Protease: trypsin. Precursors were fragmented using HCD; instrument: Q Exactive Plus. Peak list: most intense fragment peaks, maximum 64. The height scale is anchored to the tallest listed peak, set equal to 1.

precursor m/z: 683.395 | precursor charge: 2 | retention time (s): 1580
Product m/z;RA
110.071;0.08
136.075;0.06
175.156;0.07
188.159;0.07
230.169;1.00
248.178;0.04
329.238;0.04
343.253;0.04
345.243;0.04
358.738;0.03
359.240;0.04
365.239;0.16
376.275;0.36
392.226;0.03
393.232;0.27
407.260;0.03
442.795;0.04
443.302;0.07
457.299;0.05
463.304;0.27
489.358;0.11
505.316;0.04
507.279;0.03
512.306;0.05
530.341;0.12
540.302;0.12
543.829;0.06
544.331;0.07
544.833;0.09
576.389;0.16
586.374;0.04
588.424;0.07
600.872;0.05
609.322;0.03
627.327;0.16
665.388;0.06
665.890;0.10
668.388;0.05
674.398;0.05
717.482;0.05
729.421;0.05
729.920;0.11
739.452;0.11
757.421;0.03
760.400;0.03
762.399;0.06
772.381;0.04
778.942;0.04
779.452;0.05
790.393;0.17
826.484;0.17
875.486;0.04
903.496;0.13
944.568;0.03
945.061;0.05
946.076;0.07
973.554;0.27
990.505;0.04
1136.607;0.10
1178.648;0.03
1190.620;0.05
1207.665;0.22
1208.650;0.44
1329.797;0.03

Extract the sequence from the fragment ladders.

Converting the precursor at m/z 683.395 (2+) to neutral mass gives 1364.775 Da.

With water plus a proton (19.018) as the starting point, the y ladder from the C-terminus reads:
y1 376.275: +357.257 = K(+229.16)
y2 463.304: +87.029 = S
y3 576.389: +113.085 = L/I
y4 739.452: +163.063 = Y
y5 826.484: +87.032 = S
y6 973.554: +147.070 = F
MH+ minus the last y ion: 392.23 = Y with the terminal +229.16

b-ion series, N-terminus onward, starting at 1.007 (a proton):
b1 393.232: +392.225 = Y with the terminal +229.16
b2 540.302: +147.070 = F
b3 627.327: +87.025 = S
b4 790.393: +163.066 = Y
b6 990.505: +200.112 = possibly L/I + S, or T + V
Delta (MH+ - H2O - last b): 357.27 = K(+229.16)

For the matched peptide, [+229.1629]-YFSYLSK[+229.1629], the calculated mass is 1364.775 Da. Telling L from I takes more than these masses.

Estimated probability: 0.99
What each peak is: 376.275 (y1) | 463.304 (y2) | 576.389 (y3) | 739.452 (y4) | 826.484 (y5) | 973.554 (y6) | 393.232 (b1) | 540.302 (b2) | 627.327 (b3) | 790.393 (b4) | 990.505 (b6) | 609.322 (b3-18) | 772.381 (b4-18) | 365.239 (a1) | 512.306 (a2) | 762.399 (a4) | 674.398 (prec-18(2+)) | 136.075 (imm(Y)) | 230.169 (cleaved tag)